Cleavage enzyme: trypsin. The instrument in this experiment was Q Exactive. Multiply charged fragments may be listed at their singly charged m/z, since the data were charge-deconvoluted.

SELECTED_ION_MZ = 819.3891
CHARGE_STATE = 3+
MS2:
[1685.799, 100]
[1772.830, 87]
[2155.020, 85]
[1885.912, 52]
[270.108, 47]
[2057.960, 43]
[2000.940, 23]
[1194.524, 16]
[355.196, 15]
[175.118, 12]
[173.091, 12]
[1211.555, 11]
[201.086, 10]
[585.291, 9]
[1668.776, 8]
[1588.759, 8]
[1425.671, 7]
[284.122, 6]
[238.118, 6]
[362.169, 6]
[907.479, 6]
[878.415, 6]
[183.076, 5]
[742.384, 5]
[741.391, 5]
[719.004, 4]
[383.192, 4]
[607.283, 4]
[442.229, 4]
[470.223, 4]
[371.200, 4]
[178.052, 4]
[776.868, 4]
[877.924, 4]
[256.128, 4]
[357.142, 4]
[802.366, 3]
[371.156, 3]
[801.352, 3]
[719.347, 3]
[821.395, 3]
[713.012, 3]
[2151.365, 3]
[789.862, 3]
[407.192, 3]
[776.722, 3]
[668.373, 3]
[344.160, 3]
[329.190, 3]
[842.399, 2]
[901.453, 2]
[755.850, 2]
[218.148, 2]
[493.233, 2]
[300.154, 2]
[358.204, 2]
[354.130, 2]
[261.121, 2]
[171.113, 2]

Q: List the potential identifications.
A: {"EATPGDISPYTIPEEDRHC(+57.02)IR": "99%"}

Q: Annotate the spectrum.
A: 173.091 -> a2, 175.118 -> y1, 183.076 -> b2-H2O, 201.086 -> b2, 238.118 -> TPG-H2O internal, 256.128 -> TPG internal, 261.121 -> PY internal, 270.108 -> PGD internal, 284.122 -> b3-H2O, 344.160 -> PYT-H2O internal, 362.169 -> PYT internal, 371.156 -> TPGD internal, 371.200 -> y5++, 383.192 -> PGDI internal, 470.223 -> PGDIS internal, 493.233 -> y7++, 585.291 -> y4, 741.391 -> y5, 1194.524 -> y9-NH3, 1211.555 -> y9, 1588.759 -> y12, 1668.776 -> y13-NH3, 1685.799 -> y13, 1772.830 -> y14, 1885.912 -> y15, 2000.940 -> y16, 2057.960 -> y17, 2155.020 -> y18